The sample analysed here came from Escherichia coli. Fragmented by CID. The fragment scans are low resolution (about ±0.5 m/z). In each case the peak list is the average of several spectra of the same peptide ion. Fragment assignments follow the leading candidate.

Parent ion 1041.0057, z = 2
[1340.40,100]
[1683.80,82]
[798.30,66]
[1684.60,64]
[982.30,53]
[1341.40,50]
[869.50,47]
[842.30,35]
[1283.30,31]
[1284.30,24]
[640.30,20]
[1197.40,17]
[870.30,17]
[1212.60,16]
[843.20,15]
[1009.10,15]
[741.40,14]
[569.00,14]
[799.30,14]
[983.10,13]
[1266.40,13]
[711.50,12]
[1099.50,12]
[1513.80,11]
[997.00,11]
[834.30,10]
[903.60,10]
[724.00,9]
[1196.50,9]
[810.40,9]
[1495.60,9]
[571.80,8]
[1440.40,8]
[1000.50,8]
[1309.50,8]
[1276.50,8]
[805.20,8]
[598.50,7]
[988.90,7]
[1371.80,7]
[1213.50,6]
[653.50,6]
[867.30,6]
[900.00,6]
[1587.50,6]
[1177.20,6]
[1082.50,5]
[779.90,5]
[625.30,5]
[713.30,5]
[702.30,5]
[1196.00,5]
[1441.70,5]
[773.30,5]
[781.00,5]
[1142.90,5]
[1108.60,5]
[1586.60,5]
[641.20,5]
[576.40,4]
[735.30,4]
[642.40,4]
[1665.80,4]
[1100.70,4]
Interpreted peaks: y4 (569.00), y5 (640.30), y8 (869.50), y9 (982.30), y11 (1196.50), y12 (1283.30), y13 (1340.40), y15 (1586.60), y16 (1683.80), y16++ (842.30), b7 (741.40), b10 (1000.50), b11 (1099.50), b12 (1212.60), b15 (1441.70), y16-H2O (1665.80), b6-NH3 (625.30), b9-H2O (867.30), b11-NH3 (1082.50), b16-NH3 (1495.60), a7 (713.30), y14-H2O++ or y6 (711.50), y7 or b8 (798.30), y5 13C (641.20), b11 13C (1100.70), b12 13C (1213.50), y12 13C (1284.30), y13 13C (1341.40)
Best hit: VANLPFVGSDVLASAAC(cam)M(ox)DK, 99%
Theoretical neutral mass: 2079.9969 Da | Explained intensity: 65% | Cleavages seen: 10 of 19 | Organism: Escherichia coli | Order not shown by the fragments: V1-L4, F6-V7, A13-A15, C17-K20